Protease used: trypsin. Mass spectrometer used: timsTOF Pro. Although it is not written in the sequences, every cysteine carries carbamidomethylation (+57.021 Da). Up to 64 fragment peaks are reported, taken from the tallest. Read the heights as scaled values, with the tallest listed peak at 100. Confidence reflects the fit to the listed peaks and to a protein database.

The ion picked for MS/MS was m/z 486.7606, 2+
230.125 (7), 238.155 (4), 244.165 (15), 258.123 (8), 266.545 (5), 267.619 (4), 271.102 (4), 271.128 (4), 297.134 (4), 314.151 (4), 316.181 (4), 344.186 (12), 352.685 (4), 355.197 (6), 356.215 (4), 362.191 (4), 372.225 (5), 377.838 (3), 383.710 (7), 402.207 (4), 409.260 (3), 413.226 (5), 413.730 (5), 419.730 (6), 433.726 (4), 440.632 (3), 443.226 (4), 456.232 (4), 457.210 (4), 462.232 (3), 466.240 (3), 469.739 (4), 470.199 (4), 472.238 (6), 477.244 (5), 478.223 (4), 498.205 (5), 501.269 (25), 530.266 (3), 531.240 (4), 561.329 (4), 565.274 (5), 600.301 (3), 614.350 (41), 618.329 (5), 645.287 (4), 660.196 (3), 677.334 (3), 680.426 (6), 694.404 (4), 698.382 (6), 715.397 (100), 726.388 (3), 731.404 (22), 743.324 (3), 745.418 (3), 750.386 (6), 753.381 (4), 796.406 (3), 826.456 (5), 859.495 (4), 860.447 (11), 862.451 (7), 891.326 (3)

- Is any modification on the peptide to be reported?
  No modifications to list.

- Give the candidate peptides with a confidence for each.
  AWTLEQPK, secure, 99%

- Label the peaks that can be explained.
  715.397: y6
614.350: y5
501.269: y4
244.165: y2
258.123: b2
230.125: a2
472.238: internal TLEQ
355.197: y3-NH3
372.225: y3

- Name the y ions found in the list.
  y2, y3, y4, y5 and y6.